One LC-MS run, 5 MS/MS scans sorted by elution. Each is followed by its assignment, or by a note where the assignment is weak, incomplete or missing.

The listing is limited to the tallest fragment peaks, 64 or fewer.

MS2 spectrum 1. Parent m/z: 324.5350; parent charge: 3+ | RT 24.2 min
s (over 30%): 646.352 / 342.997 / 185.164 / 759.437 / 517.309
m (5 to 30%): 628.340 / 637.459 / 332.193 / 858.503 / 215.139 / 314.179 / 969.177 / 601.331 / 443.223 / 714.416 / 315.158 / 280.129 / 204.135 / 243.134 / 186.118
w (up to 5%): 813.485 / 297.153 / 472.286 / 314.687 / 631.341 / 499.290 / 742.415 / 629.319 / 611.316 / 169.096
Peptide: IVIEK[Carbamidomethyl]QGK
Assignment confidence: moderate
Precursor neutral mass: 970.583 Da
Matched peaks: a2 at 185.164, y2 at 204.135, int. IE-CO at 215.139, int. IE at 243.134, y3 at 332.193, int. EK[Carbamidomethyl]Q at 443.223, y4 at 517.309, y5-H2O at 628.340, y5-NH3 at 629.319, y5 at 646.352, y6-NH3 at 742.415, y6 at 759.437, y7 at 858.503

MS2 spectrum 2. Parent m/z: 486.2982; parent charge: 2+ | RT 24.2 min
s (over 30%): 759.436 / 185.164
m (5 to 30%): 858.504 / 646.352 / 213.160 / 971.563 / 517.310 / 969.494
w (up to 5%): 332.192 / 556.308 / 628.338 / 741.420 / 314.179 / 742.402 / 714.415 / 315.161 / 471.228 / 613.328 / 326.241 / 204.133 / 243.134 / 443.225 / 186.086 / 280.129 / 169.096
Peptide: IVIEK[Carbamidomethyl]QGK
Assignment confidence: moderate
Precursor neutral mass: 970.582 Da
Matched peaks: a2 at 185.164, int. QG at 186.086, y2 at 204.133, b2 at 213.160, int. IE at 243.134, b3 at 326.241, y3 at 332.192, int. EK[Carbamidomethyl]Q at 443.225, y4 at 517.310, int. IEK[Carbamidomethyl]Q at 556.308, y5-H2O at 628.338, y5 at 646.352, y6-H2O at 741.420, y6-NH3 at 742.402, y6 at 759.436, y7 at 858.504

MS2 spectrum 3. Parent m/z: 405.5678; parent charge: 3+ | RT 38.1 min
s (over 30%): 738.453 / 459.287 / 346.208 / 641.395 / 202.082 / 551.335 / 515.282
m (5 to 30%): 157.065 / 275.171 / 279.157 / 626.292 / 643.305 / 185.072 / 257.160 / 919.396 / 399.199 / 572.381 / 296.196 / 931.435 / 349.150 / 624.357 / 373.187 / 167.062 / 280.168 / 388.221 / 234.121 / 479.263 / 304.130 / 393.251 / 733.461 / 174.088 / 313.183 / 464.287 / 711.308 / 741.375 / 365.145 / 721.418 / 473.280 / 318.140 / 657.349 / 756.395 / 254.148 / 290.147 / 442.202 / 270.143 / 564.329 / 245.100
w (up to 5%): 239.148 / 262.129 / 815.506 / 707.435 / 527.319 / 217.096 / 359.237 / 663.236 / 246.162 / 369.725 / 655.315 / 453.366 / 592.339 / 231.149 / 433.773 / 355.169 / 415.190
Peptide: SNFKPS[Dehydrated]LLAQK
Assignment confidence: high
Precursor mass error: -0.3 ppm
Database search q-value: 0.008
Precursor neutral mass: 1213.682 Da
Matched peaks: a2 at 174.088, b2 at 202.082, y2-H2O at 257.160, y2 at 275.171, int. S[Dehydrated]LL at 296.196, int. LAQ at 313.183, y3 at 346.208, b3 at 349.150, y7^2 at 369.725, int. PS[Dehydrated]LL at 393.251, y8^2 at 433.773, y4 at 459.287, int. PS[Dehydrated]LLA at 464.287, y10^2 at 564.329, y5 at 572.381, int. PS[Dehydrated]LLAQ at 592.339, b6-NH3 at 626.292, y6 at 641.395, y7-NH3 at 721.418, y7 at 738.453, b7 at 756.395

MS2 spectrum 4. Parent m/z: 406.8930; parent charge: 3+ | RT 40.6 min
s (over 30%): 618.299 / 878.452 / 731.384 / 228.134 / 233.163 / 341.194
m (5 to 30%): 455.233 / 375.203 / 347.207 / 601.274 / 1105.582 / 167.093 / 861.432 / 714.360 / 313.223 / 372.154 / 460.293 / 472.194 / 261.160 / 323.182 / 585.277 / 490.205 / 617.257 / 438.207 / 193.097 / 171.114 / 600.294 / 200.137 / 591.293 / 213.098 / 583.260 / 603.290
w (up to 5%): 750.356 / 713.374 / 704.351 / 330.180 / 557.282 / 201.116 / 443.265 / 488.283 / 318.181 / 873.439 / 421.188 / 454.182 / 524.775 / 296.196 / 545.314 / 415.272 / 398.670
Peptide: IGGLFIYNH[Carbamidomethyl]K
Assignment confidence: moderate
Precursor neutral mass: 1217.657 Da
Matched peaks: b2 at 171.114, a3 at 200.137, b3 at 228.134, int. LF-CO at 233.163, int. LF at 261.160, int. GLF at 318.181, y2-H2O at 323.182, y2 at 341.194, int. GGLF at 375.203, y3-NH3 at 438.207, y3 at 455.233, a5 at 460.293, int. YNH[Carbamidomethyl] at 472.194, b5 at 488.283, y8^2 at 524.775, int. IYNH[Carbamidomethyl] at 585.277, y4-NH3 at 601.274, y4 at 618.299, y5-NH3 at 714.360, y5 at 731.384, y6-NH3 at 861.432, y6 at 878.452, y9 at 1105.582

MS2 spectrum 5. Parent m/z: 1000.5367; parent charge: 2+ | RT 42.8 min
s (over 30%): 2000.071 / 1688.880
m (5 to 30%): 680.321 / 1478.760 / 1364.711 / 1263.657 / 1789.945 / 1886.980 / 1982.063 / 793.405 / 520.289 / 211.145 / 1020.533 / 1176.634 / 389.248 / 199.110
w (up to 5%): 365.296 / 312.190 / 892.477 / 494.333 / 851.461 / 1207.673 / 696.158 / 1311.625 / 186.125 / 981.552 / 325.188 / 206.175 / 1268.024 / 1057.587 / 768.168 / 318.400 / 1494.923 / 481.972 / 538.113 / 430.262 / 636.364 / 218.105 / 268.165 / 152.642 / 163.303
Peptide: IPTPLNTSGVQVIC[Carbamidomethyl]MK[Carbamidomethyl]GK
Assignment confidence: moderate
Precursor neutral mass: 1999.059 Da
Matched peaks: y2-H2O at 186.125, int. PT at 199.110, b2 at 211.145, b3 at 312.190, int. PLN at 325.188, y3 at 389.248, y4 at 520.289, b6 at 636.364, y5 at 680.321, y6 at 793.405, y7 at 892.477, y8 at 1020.533, y10 at 1176.634, b12 at 1207.673, y11 at 1263.657, y12 at 1364.711, y13 at 1478.760, y15 at 1688.880, y16 at 1789.945, y17 at 1886.980, precursor at 2000.071

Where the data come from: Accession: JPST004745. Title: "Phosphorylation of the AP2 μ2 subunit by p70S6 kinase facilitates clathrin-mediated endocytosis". Sampled organism(s): Rattus rattus. The study asks whether p70S6 kinase phosphorylates the μ2 subunit (Ap2m1) of the endocytic adaptor complex AP2. Ap2m1 (μ2) protein analysed for phosphosites on an LTQ Orbitrap Elite. Enzyme: trypsin. The peptides were measured on LTQ Orbitrap Elite.